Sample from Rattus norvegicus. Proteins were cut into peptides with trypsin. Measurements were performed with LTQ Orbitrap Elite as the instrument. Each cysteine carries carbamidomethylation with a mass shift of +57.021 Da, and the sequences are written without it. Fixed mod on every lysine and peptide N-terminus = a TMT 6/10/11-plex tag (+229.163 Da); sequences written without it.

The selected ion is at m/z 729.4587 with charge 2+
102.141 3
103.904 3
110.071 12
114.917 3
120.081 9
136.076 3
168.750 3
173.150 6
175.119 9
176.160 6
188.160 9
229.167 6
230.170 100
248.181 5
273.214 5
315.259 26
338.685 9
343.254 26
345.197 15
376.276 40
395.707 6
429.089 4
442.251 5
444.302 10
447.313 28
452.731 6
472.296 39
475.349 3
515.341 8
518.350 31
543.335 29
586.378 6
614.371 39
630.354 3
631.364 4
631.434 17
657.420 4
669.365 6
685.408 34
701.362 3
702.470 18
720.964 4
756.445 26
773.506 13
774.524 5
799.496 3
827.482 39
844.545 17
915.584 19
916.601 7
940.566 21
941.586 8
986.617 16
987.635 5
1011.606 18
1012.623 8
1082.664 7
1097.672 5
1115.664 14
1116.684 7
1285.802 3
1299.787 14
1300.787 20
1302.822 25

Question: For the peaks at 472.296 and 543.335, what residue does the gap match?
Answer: The two peaks differ by 71.039; this matches alanine (A), residue mass 71.037.

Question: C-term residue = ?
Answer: K, that is, lysine.

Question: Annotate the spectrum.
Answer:
ion	m/z
y1	376.276
y2	447.313
y3	518.350
y4	631.434
y5	702.470
y6	773.506
y7	844.545
y8	915.584
y9	986.617
y10	1115.664
b1	343.254
b2	472.296
b3	543.335
b4	614.371
b5	685.408
b6	756.445
b7	827.482
b8	940.566
b9	1011.606
a1	315.259
a2	444.302
a3	515.341
a4	586.378
cleaved tag	230.170

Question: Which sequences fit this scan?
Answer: LEAAAAALAAK
Assignment confidence: 99%
Not ruled out: none

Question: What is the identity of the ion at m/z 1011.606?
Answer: m/z 1011.606 = b9; the first 9 residues (LEAAAAALA), charge 1+.

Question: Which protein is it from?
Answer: Large ribosomal subunit protein uL4 (Rpl4, P50878), residues 354 to 364; the same sequence is also encoded elsewhere (other genes: 1).